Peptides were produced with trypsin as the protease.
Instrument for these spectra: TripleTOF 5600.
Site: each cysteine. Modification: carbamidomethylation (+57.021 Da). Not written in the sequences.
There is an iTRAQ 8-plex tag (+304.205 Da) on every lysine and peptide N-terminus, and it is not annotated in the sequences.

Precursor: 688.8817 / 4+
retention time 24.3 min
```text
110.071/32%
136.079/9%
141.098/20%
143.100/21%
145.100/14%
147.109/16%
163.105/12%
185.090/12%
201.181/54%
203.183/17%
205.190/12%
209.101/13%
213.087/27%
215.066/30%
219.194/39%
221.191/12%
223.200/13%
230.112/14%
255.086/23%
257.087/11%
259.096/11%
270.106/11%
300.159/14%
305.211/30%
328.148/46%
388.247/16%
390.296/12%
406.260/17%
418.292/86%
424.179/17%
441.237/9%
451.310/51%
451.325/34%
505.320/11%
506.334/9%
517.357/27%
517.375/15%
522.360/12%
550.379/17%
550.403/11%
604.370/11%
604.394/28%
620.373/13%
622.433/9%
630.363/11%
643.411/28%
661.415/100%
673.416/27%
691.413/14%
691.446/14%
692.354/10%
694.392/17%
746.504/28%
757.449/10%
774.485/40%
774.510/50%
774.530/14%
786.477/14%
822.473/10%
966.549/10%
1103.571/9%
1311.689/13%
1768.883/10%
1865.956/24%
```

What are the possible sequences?
LVSGLIPDAGTIHAHGEETVK
Conf.: 0.99

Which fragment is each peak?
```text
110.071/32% H immonium
136.079/9% n/a
141.098/20% n/a
143.100/21% n/a
145.100/14% n/a
147.109/16% n/a
163.105/12% n/a
185.090/12% n/a
201.181/54% n/a
203.183/17% n/a
205.190/12% n/a
209.101/13% n/a
213.087/27% n/a
215.066/30% n/a
219.194/39% n/a
221.191/12% n/a
223.200/13% n/a
230.112/14% internal AGT
255.086/23% n/a
257.087/11% n/a
259.096/11% n/a
270.106/11% n/a
300.159/14% n/a
305.211/30% cleaved tag
328.148/46% n/a
388.247/16% n/a
390.296/12% a1
406.260/17% n/a
418.292/86% b1
424.179/17% n/a
441.237/9% n/a
451.310/51% n/a
451.325/34% y1
505.320/11% n/a
506.334/9% n/a
517.357/27% b2
517.375/15% n/a
522.360/12% n/a
550.379/17% y2
550.403/11% n/a
604.370/11% n/a
604.394/28% b3
620.373/13% n/a
622.433/9% n/a
630.363/11% n/a
643.411/28% b4-H2O
661.415/100% b4
673.416/27% n/a
691.413/14% n/a
691.446/14% n/a
692.354/10% n/a
694.392/17% n/a
746.504/28% a5
757.449/10% n/a
774.485/40% n/a
774.510/50% b5
774.530/14% n/a
786.477/14% n/a
822.473/10% n/a
966.549/10% y6
1103.571/9% n/a
1311.689/13% y9
1768.883/10% y14
1865.956/24% y15
```